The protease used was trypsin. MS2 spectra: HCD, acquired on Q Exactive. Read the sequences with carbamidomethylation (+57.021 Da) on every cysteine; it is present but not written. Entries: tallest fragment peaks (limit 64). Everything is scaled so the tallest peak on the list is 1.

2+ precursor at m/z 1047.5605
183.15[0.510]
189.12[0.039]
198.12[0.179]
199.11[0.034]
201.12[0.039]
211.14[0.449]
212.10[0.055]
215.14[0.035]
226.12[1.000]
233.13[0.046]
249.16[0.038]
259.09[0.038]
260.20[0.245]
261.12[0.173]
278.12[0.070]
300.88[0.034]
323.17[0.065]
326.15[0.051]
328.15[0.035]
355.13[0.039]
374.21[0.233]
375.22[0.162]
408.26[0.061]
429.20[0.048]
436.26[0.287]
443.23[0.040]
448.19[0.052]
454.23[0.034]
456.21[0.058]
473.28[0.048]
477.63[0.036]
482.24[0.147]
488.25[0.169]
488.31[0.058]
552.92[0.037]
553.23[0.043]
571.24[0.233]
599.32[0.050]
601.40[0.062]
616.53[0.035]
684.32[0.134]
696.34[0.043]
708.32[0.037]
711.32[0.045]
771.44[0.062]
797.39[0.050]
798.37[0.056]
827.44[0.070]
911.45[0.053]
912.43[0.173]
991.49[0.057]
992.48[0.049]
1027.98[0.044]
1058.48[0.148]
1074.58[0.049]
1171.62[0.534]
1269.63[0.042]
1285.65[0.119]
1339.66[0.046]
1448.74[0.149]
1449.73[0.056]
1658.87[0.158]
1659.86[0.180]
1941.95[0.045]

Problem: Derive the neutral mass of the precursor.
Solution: Neutral mass = 2 × (m/z − 1.00728) = 2093.106 Da.

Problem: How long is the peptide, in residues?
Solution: 18 residues.

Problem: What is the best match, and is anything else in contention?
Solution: PLPQPIYNPTEQDIIDLK
Confidence in the match: very strong

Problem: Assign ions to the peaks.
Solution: 183.15 -> a2, 211.14 -> b2, 260.20 -> y2, 323.17 -> int. PQP, 328.15 -> int. PTE, 374.21 -> int. PIY, 375.22 -> y3, 408.26 -> a4, 436.26 -> b4, 456.21 -> int. PTEQ, 488.25 -> int. PIYN, 488.31 -> y4, 571.24 -> int. PTEQD, 599.32 -> int. PQPIY, 601.40 -> y5, 684.32 -> int. PTEQDI, 827.44 -> y7-17, 1074.58 -> y9, 1171.62 -> y10, 1285.65 -> y11, 1448.74 -> y12, 1658.87 -> y14, 1659.86 -> y14 isotope

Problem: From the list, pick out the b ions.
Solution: b2 and b4.

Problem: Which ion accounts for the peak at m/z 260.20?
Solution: The signal at m/z 260.20 is annotated y2: the last 2 residues (LK), charge 1+.